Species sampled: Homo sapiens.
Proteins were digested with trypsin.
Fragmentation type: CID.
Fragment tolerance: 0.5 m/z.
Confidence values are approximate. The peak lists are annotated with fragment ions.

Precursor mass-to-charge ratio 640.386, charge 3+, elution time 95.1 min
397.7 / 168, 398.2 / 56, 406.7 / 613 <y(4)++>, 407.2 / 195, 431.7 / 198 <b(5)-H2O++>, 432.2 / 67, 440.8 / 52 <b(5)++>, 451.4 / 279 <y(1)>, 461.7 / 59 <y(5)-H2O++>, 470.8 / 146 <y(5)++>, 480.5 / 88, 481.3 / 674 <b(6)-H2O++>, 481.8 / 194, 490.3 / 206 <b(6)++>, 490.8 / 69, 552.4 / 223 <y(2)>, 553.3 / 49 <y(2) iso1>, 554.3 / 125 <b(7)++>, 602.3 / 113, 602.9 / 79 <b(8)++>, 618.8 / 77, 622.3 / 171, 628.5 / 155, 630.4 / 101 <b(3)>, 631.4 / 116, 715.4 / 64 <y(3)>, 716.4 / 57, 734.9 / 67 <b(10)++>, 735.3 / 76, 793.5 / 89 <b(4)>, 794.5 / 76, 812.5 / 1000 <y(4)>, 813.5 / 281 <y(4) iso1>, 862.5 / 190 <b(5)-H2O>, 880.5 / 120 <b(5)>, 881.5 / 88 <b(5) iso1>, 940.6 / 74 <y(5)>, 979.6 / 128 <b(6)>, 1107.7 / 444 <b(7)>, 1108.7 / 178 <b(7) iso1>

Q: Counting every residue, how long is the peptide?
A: It contains 11 residues.

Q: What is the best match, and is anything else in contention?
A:
1. [TMTpro]-VLIYSVQPYTK[TMTpro]	firm

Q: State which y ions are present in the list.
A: y1, y2, y3, y4 and y5.

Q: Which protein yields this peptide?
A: Signal transducer and activator of transcription 2 (STAT2, P52630), residues 623 to 633.

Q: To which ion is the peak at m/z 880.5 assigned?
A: Peak m/z 880.5 -> b(5): the first 5 residues (VLIYS), charge 1+.